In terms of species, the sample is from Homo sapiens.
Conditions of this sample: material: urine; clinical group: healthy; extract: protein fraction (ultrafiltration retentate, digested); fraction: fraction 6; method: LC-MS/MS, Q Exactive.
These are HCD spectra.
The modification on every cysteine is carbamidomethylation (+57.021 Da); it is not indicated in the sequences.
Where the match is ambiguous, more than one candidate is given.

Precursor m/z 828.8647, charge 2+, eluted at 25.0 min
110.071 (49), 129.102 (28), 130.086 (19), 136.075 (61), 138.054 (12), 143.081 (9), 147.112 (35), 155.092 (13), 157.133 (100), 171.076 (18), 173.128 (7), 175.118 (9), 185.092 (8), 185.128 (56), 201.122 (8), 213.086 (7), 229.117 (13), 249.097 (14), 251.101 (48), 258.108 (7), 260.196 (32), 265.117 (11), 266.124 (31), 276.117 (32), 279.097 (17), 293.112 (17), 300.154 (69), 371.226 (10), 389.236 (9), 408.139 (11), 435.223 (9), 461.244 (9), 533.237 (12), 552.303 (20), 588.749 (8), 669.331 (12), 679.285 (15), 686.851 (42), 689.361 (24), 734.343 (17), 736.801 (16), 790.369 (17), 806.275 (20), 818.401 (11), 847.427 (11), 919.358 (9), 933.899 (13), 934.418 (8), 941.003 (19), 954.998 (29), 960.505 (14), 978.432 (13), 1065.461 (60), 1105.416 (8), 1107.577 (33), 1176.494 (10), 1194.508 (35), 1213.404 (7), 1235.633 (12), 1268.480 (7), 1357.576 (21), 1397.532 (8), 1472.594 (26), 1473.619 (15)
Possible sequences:
1. ALDYESCEHYELK - 99%
Molecular formula: C72H105N17O26S | Mass error: +0.7 ppm | Order not fixed by the main ion series: A1-L2
Ion assignments: Imm-H (110.071); y1-H2O (129.102); y1-NH3 (130.086); Imm-Y (136.075); y1 (147.112); a2 (157.133); b2 (185.128); int LD-CO (201.122); int LD (229.117); int DY-CO (251.101); y2 (260.196); int YE-CO (265.117); int DY (279.097); int YE (293.112); b3 (300.154); y3-H2O (371.226); y3 (389.236); int DYE (408.139); y8++ (533.237); y4 (552.303); y9-H2O++ (588.749); b6 (679.285); y5 (689.361); y11++ (736.801); y6 (818.401); y7 (978.432); y8 (1065.461); b9 (1105.416); y9-H2O (1176.494); y9 (1194.508); b10 (1268.480); y10 (1357.576); b11 (1397.532); y11 (1472.594)